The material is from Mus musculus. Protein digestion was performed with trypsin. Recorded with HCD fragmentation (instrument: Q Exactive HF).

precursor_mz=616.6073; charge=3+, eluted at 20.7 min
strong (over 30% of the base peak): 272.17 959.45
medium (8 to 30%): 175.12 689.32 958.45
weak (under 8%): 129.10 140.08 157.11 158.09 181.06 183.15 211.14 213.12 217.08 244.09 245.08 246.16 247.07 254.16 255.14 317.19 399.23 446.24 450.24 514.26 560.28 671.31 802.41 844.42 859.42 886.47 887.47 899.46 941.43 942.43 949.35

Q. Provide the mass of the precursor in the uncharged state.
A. 1846.800 Da, calculated as (m/z − 1.00728) × 3.

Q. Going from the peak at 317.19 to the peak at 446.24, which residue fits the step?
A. The gap is 129.05, which matches glutamate (E), residue mass 129.04.

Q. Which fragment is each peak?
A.
- 175.12: y1
- 689.32: y6
- 899.46: y8
- 560.28: y5
- 450.24: y8 2+
- 802.41: y7
- 158.09: y1-NH3
- 317.19: y3
- 671.31: y6-H2O
- 246.16: y2
- 157.11: y1-H2O
- 949.35: b8
- 247.07: b2
- 446.24: y4

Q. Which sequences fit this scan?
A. MDDKSENEPIENEAAR
Match probability: 99%

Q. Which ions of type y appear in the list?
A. y1, y2, y3, y4, y5, y6, y7 and y8.

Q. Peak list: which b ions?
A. b2 and b8.

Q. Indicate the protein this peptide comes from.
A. Succinate--CoA ligase [GDP-forming] subunit beta, mitochondrial (Suclg2, Q9Z2I8), residues 277 to 292.

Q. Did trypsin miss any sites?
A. Missed cleavage count: 1; located after K4.